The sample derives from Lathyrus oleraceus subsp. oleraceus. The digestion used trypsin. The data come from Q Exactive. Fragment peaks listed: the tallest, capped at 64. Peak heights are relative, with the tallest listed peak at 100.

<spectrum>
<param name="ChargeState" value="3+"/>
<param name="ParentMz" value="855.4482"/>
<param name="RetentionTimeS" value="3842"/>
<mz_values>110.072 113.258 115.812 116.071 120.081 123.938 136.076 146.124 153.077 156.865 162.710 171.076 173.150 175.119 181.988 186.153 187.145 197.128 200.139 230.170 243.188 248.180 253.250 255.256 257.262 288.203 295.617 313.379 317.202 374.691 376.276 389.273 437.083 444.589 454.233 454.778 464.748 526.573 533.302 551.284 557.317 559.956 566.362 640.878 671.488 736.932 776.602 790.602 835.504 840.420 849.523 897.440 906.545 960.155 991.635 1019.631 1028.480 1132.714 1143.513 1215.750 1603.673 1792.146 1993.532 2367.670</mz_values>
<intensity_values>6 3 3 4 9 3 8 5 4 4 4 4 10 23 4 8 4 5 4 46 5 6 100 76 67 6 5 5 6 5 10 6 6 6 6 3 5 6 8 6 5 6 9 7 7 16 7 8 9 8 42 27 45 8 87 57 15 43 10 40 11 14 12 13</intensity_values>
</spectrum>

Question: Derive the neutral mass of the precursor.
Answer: 2563.323 Da, found by subtracting 1.00728 from the m/z and multiplying the difference by 3.

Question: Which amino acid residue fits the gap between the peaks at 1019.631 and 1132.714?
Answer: Observed difference: 113.083. Matching residue: leucine or isoleucine (L/I). Residue mass: 113.084.

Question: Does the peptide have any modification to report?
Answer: Yes, specifically a TMT 6/10/11-plex tag on the N-terminus, a TMT 6/10/11-plex tag on K2 and oxidation on M7.

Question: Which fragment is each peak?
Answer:
* 175.119 = y1
* 288.203 = y2
* 533.302 = y5
* 840.420 = y8
* 897.440 = y9
* 1028.480 = y10
* 1143.513 = y11
* 849.523 = b3
* 906.545 = b4
* 1019.631 = b5
* 1132.714 = b6
* 1215.750 = b7-CH4SO
* 991.635 = a5
* 120.081 = imm(F)
* 136.076 = imm(Y)
* 230.170 = tag ion

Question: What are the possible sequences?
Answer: (+229.16)-FK(+229.16)DGILM(+15.99)AADMGGSYGSTLR
Probability correct: 99%